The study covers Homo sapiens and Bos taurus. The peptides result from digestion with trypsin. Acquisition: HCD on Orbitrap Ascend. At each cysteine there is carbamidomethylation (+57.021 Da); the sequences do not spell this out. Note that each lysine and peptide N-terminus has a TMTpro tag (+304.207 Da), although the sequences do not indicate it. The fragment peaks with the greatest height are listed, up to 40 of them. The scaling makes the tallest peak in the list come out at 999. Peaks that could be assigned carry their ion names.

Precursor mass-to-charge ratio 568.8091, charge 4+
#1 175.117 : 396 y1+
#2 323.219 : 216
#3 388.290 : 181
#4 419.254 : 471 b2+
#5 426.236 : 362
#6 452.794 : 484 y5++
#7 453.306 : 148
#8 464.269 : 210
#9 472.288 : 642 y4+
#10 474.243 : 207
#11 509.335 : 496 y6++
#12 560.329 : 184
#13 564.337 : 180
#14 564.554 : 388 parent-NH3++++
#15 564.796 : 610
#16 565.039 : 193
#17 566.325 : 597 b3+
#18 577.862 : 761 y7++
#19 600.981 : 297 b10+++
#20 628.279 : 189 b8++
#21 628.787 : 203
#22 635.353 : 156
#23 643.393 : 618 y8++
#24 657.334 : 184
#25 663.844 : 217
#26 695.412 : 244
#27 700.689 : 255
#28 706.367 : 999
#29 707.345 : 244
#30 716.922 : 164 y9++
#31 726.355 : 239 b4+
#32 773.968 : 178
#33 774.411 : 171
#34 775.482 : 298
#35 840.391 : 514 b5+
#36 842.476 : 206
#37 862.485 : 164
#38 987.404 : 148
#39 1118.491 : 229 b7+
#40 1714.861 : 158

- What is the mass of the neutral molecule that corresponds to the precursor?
  Taking the proton mass 1.00728 off the m/z and then multiplying by 4 gives 2271.207 Da.

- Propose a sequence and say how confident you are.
  GGFCNFMHLKPISR
Certainty: 0.99